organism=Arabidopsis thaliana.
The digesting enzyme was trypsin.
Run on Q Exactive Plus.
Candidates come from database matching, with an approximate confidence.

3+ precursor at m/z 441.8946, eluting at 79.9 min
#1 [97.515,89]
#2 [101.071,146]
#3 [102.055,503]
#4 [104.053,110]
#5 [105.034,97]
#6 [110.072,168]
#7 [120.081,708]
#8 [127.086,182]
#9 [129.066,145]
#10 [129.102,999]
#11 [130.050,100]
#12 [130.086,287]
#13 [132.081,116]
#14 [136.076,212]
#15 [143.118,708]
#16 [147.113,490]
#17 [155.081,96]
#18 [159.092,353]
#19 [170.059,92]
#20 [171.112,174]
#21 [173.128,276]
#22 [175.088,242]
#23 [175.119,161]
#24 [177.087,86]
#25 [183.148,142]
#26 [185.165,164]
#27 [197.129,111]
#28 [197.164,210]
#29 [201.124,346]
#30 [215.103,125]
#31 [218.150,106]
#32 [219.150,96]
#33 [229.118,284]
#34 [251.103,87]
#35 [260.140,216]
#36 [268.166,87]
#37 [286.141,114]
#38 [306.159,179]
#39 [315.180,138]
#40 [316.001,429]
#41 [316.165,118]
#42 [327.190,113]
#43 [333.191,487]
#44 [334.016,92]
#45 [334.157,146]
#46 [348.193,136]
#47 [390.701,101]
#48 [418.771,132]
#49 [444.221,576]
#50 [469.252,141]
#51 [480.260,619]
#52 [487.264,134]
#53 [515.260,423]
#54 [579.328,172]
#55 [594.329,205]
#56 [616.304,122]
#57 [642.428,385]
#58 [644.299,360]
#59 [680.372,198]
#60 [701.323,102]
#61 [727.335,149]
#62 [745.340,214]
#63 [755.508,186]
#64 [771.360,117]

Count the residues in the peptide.
Length: 11 residues.

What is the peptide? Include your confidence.
SRAEAETVFWK
Certainty: almost certain, 99%

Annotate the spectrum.
102.055 is E immonium, 120.081 is F immonium, 129.102 is y1-H2O+, 130.086 is y1-NH3+, 147.113 is y1+, 159.092 is W immonium, 315.180 is b3+, 316.165 is y2-NH3+, 333.191 is y2+, 348.193 is internal TVF, 444.221 is b4+, 480.260 is y3+, 487.264 is a5+, 515.260 is b5+, 579.328 is y4+, 616.304 is a6+, 644.299 is b6+, 680.372 is y5+, 727.335 is b7-H2O+, 745.340 is b7+

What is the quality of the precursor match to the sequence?
That is an error of +0.1 ppm, since the calculated m/z is 441.8946.

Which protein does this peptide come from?
At5g02890 (At5g02890, Q9LYZ6), residues 130 to 140; the same sequence is also encoded elsewhere (other genes: 2).